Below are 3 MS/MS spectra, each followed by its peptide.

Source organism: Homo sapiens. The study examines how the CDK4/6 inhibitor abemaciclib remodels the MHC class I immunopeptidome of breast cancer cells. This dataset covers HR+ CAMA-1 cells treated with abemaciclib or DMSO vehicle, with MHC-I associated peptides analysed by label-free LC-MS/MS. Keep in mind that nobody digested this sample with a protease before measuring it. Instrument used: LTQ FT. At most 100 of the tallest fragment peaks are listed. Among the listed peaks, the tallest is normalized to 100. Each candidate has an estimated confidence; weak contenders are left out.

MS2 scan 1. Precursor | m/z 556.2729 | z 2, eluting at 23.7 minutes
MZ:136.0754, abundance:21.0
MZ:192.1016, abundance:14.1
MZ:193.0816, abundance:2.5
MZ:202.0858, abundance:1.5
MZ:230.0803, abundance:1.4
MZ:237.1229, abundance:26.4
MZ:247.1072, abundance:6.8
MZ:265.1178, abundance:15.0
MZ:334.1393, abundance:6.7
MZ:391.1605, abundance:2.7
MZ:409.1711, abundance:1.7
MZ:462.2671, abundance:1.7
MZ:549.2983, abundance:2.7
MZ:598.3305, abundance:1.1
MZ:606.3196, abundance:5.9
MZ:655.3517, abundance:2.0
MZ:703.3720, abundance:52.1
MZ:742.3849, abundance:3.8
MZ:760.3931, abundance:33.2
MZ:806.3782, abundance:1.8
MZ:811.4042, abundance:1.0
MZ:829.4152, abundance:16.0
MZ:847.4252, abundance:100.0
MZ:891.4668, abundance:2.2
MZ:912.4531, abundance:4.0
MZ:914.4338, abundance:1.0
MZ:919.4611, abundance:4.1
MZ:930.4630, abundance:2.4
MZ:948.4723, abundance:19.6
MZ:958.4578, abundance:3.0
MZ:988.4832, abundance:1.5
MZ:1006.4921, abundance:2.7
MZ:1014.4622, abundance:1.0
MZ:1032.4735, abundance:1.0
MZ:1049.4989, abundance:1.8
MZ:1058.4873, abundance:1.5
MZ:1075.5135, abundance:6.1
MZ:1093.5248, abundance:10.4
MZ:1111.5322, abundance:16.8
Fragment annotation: y2 +SS 193.0816, y4 +RI 462.2671, y5 +S 549.2983, y6 +G 606.3196, y7 +P 703.3720, y8 +G 760.3931, y9 +S 847.4252, y10 +T 948.4723, b2 +YT 265.1178, b4 +SG 409.1711, b8 806.3782, b9 +I 919.4611, b10 +S 1006.4921, y8-H2O 742.3849, y9-H2O 829.4152, y10-H2O 930.4630, b2-H2O 247.1072, b3-H2O 334.1393, b4-H2O 391.1605, b10-H2O 988.4832, a2 237.1229, a9 891.4668, prec 1111.5322, internal PGSRIS 598.3305, imm. Y 136.0754
Peptide matches:
1. YTSGPGSRISS (confidence 99%)
Modified residues: none | Elemental formula: C46H74N14O18 | Share of listed intensity explained: 88%

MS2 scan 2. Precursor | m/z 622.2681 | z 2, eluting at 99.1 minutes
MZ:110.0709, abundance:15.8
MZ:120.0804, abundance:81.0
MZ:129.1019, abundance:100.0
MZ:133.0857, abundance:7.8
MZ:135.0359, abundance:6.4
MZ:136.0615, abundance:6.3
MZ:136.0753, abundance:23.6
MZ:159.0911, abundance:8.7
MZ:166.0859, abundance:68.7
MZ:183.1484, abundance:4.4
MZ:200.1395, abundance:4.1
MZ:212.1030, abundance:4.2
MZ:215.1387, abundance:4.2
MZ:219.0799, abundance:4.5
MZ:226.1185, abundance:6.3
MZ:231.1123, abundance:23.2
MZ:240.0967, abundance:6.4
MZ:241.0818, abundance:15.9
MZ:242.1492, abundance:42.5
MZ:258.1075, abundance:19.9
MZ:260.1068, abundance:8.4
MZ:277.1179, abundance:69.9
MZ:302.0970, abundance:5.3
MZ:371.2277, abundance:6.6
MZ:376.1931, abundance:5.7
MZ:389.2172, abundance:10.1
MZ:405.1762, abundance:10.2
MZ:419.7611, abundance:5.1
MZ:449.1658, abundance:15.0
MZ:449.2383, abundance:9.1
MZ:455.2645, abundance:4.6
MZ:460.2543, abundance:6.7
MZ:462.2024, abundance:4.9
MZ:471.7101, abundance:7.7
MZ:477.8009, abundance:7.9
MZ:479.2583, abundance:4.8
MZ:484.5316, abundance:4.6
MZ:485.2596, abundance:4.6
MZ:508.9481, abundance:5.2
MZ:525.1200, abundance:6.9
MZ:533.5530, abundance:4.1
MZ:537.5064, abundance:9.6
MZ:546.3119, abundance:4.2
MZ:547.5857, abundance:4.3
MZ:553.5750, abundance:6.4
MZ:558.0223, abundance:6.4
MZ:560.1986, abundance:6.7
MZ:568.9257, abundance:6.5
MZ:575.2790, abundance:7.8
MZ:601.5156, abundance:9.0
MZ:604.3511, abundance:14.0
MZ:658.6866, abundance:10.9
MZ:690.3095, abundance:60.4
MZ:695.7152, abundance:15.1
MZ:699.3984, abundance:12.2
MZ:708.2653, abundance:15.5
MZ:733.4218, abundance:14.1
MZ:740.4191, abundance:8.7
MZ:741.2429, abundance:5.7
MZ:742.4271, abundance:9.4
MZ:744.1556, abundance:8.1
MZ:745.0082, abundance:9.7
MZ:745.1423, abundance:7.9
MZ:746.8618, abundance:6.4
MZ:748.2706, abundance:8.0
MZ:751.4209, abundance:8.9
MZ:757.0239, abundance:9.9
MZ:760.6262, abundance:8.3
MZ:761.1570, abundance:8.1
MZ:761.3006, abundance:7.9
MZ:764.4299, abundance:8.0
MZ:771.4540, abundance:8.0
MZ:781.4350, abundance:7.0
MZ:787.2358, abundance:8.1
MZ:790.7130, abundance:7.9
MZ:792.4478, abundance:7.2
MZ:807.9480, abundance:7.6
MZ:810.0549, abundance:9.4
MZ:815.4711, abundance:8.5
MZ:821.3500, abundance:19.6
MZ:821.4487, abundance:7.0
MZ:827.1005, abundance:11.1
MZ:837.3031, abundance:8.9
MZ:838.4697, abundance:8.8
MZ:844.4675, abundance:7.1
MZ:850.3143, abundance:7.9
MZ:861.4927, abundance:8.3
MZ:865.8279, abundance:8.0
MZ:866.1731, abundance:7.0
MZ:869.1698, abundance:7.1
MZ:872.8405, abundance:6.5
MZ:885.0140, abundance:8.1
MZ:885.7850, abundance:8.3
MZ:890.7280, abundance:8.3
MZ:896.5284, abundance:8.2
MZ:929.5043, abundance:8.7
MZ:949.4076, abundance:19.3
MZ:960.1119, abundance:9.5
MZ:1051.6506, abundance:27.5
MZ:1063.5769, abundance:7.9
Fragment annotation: y1 +F 166.0859, b2 +IQ 242.1492, b3 +F 389.2172, b4 +A 460.2543, b5 +D 575.2790, b6 +D 690.3095, b7 +M 821.3500, b8 +Q 949.4076, y2-H2O 277.1179, y3-H2O 405.1762, y7-H2O 837.3031, internal ADD 302.0970, internal FADD 449.1658, imm. F 120.0804
Peptide matches:
1. IQFADDMQEF (confidence 99%)
Modified residues: none | Elemental formula: C55H78N12O19S | Share of listed intensity explained: 34%

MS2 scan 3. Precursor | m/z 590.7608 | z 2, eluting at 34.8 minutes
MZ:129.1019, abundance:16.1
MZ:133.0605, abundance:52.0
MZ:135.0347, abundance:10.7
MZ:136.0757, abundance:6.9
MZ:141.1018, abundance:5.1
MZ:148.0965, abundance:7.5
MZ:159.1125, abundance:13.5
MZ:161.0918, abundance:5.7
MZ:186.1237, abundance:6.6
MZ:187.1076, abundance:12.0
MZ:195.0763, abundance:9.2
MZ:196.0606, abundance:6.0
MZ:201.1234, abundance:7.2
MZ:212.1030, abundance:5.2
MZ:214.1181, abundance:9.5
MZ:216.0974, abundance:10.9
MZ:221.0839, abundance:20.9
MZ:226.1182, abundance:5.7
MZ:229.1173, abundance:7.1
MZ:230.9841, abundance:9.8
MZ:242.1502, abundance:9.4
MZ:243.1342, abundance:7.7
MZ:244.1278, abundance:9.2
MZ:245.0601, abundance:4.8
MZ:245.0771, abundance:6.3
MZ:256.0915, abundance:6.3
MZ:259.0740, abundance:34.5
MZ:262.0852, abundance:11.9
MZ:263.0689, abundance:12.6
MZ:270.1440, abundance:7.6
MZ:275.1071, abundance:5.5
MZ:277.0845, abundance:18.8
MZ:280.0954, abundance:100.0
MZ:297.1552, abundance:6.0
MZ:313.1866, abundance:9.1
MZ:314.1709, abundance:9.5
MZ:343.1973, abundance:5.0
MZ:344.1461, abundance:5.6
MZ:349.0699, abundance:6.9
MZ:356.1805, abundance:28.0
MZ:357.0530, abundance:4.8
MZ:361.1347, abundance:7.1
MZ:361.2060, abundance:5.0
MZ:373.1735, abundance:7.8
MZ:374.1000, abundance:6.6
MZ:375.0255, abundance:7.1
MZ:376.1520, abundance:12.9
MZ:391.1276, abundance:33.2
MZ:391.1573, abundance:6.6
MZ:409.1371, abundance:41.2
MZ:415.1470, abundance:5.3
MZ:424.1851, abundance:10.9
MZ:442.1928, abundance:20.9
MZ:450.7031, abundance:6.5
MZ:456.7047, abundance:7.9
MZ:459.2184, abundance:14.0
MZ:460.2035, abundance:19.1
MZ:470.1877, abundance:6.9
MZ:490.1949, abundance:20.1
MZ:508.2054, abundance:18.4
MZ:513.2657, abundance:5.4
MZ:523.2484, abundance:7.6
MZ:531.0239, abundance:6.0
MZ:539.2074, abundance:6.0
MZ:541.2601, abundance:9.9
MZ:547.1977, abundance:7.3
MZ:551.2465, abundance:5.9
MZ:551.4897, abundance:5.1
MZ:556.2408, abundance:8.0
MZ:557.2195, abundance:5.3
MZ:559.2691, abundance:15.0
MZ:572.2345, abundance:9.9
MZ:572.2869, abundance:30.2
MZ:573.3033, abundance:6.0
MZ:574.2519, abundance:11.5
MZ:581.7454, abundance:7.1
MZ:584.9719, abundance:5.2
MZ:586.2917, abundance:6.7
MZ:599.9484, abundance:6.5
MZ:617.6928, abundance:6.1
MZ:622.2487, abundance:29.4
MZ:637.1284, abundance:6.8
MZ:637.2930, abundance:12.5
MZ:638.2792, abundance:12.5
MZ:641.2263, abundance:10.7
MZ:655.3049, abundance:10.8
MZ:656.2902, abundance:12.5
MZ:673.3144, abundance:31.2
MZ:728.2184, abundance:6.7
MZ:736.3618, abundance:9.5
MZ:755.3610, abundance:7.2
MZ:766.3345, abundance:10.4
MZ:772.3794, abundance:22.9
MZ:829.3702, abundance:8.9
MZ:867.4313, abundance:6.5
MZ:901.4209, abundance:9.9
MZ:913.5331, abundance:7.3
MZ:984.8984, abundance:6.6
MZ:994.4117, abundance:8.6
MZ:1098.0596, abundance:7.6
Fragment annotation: y1 +N 133.0605, y2 +M[Oxidation] 280.0954, y3 +E 409.1371, y4 +V 508.2054, y5 +N 622.2487, y9 994.4117, b2 +VS 187.1076, b5 +TGD 460.2035, b6 +V 559.2691, b7 +N 673.3144, b8 +V 772.3794, b9 +E 901.4209, y2-CH4SO 216.0974, y2-H2O 262.0852, y2-NH3 263.0689, y3-H2O 391.1276, y4-H2O 490.1949, y8-CH4SO 829.3702, b3-H2O 270.1440, b5-H2O 442.1928, b6-H2O 541.2601, b7-H2O 655.3049, b7-NH3 656.2902, b8-NH3 755.3610, a2 159.1125, internal VN-CO 186.1237, internal VE-CO 201.1234, internal VN 214.1181, internal VE 229.1173, internal EM[Oxidation]-H2O 259.0740, internal EM[Oxidation] 277.0845, internal VNV 313.1866, internal STGD 361.1347, internal TGDV 373.1735, internal VEM[Oxidation] 376.1520
Peptide matches:
1. VSTGDVNVEM[Oxidation]N (confidence 98%)
Modified residues: oxidation on M10 | Elemental formula: C46H77N13O21S | Share of listed intensity explained: 55%